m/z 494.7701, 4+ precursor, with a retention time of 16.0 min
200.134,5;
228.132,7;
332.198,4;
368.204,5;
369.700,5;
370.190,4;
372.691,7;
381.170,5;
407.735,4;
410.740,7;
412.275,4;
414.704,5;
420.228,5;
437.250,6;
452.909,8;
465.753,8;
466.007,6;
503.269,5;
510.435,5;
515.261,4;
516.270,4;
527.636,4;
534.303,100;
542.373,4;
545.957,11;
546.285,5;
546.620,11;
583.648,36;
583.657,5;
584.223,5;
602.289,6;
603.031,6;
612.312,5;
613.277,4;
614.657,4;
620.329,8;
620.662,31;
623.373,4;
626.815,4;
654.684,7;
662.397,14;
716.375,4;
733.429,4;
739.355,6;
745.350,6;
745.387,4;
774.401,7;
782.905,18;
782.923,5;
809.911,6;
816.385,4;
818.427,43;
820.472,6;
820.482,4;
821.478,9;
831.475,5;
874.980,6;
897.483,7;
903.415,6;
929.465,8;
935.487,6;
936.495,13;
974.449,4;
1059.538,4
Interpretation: VQLAGTRESVDSAKPRVY, probability 99%
Mods: none; Calculated mass: 1975.0487 Da; Backbone bonds with an ion: 10 of 17; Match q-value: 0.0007; Protein match: Vasopressin-neurophysin 2-copeptin (Avp, P35455); Protein positions: 151-168; Species: Mus musculus; Precursor neutral mass: 1975.051 Da
Annotation:
200.134,5 <?>;
228.132,7 <b2>;
332.198,4 <?>;
368.204,5 <?>;
369.700,5 <?>;
370.190,4 <?>;
372.691,7 <?>;
381.170,5 <?>;
407.735,4 <?>;
410.740,7 <y7^2>;
412.275,4 <?>;
414.704,5 <?>;
420.228,5 <y3-17>;
437.250,6 <y3>;
452.909,8 <?>;
465.753,8 <?>;
466.007,6 <?>;
503.269,5 <y13^3>;
510.435,5 <?>;
515.261,4 <?>;
516.270,4 <?>;
527.636,4 <?>;
534.303,100 <y4>;
542.373,4 <?>;
545.957,11 <y15^3>;
546.285,5 <?>;
546.620,11 <?>;
583.648,36 <y16^3>;
583.657,5 <?>;
584.223,5 <?>;
602.289,6 <?>;
603.031,6 <?>;
612.312,5 <?>;
613.277,4 <?>;
614.657,4 <?>;
620.329,8 <?>;
620.662,31 <?>;
623.373,4 <?>;
626.815,4 <?>;
654.684,7 <?>;
662.397,14 <y5>;
716.375,4 <?>;
733.429,4 <y6>;
739.355,6 <?>;
745.350,6 <?>;
745.387,4 <y13-18^2>;
774.401,7 <y14-17^2>;
782.905,18 <y14^2>;
782.923,5 <?>;
809.911,6 <y15-17^2>;
816.385,4 <?>;
818.427,43 <y15^2>;
820.472,6 <y7>;
820.482,4 <?>;
821.478,9 <?>;
831.475,5 <?>;
874.980,6 <y16^2>;
897.483,7 <?>;
903.415,6 <?>;
929.465,8 <?>;
935.487,6 <y8>;
936.495,13 <?>;
974.449,4 <?>;
1059.538,4 <?>

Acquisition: Source organism: Mus musculus. The workflow contained no protease digestion step. Mass spectrometer used: timsTOF HT.